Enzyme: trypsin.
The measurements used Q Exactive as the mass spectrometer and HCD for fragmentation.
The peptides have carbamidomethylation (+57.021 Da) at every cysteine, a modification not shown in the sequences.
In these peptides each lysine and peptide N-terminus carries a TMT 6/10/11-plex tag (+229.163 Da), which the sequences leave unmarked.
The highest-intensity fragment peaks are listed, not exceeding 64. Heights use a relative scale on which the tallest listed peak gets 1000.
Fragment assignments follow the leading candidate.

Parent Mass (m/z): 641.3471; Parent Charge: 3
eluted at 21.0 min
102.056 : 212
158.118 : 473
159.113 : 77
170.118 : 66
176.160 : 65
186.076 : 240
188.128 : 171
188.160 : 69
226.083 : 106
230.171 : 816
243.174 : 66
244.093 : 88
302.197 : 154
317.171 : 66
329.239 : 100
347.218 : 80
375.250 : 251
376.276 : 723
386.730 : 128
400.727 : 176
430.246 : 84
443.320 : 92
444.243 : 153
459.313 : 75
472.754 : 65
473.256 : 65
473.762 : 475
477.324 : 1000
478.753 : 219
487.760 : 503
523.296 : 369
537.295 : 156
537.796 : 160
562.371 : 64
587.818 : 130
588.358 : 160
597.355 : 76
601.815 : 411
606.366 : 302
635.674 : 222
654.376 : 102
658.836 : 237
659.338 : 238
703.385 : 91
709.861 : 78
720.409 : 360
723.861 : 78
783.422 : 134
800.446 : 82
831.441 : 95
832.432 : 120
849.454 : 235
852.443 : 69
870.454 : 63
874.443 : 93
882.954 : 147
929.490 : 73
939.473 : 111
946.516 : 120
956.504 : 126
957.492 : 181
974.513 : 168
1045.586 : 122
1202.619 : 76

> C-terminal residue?
K = lysine.

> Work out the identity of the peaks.
376.276 (y1), 477.324 (y2), 606.366 (y3), 720.409 (y4), 849.454 (y5), 329.239 (b1), 243.174 (b2(2+)), 800.446 (b5), 400.727 (b5(2+)), 444.243 (b6(2+)), 974.513 (b7), 487.760 (b7(2+)), 537.295 (b8(2+)), 1202.619 (b9), 601.815 (b9(2+)), 658.836 (b10(2+)), 459.313 (y2-H2O), 588.358 (y3-H2O), 703.385 (y4-NH3), 831.441 (y5-H2O), 832.432 (y5-NH3), 597.355 (b3-NH3), 654.376 (b4-NH3), 783.422 (b5-NH3), 870.454 (b6-NH3), 956.504 (b7-H2O), 957.492 (b7-NH3), 478.753 (b7-H2O(2+)), 946.516 (a7), 635.674 (prec-NH3(3+)), 226.083 (internal EN-H2O), 244.093 (internal EN), 102.056 (Imm-E), 230.171 (cleaved tag), 537.796 (b8(2+) isotope), 659.338 (b10(2+) isotope)

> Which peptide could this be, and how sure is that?
VREGESSVENETK
Estimated probability: 0.99

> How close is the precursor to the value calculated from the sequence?
The expected m/z is 641.3459, making the error +1.9 ppm.

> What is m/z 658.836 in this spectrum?
The ion at m/z 658.836 is b10(2+), corresponding to the first 10 residues (VREGESSVEN), charge 2+.

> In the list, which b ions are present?
b1, b2, b5, b6, b7, b8, b9 and b10.

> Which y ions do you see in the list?
y1, y2, y3, y4 and y5.